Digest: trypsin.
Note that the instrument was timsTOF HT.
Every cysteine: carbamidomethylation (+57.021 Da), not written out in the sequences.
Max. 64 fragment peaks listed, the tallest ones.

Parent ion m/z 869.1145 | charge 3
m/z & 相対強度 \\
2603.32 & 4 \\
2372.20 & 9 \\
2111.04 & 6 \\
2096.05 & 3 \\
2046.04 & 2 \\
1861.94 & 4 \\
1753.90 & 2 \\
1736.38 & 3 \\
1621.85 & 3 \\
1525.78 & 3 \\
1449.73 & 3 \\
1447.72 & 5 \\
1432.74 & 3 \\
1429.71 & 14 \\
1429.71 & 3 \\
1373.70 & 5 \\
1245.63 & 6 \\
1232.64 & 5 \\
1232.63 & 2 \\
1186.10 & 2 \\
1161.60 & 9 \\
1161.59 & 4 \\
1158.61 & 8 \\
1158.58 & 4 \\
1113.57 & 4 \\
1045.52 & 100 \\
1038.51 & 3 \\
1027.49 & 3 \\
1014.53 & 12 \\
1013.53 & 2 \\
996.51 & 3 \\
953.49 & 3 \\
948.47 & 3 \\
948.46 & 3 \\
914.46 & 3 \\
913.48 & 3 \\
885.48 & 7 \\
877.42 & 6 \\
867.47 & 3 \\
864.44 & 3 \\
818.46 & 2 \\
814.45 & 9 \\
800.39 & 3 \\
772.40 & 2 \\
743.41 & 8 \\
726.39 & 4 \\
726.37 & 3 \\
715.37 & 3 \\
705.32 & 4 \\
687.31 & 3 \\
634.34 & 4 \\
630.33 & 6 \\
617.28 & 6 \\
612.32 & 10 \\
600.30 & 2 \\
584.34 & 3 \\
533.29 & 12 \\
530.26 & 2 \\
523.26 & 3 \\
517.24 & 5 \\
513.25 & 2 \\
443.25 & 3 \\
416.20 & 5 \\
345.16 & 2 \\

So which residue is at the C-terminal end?
K (lysine).

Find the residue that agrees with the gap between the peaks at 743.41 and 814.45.
The match is alanine (A): gap 71.04, residue mass 71.04.

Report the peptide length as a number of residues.
Its length is 25 residues.

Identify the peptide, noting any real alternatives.
MVNATLLAAEFAQSLPANETPSTTK
Confidence: high, 99%

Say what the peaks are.
345.16 -> b3, 416.20 -> b4, 517.24 -> b5, 523.26 -> y10^2, 533.29 -> y5, 612.32 -> b6-18, 630.33 -> b6, 634.34 -> y6, 726.39 -> b7-17, 743.41 -> b7, 814.45 -> b8, 867.47 -> b9-18, 877.42 -> y8, 885.48 -> b9, 948.47 -> y9, 996.51 -> b10-18, 1014.53 -> b10, 1027.49 -> y10-18, 1045.52 -> y10, 1158.61 -> y11, 1161.59 -> b11, 1232.63 -> b12, 1245.63 -> y12, 1373.70 -> y13, 1429.71 -> b14-18, 1447.72 -> b14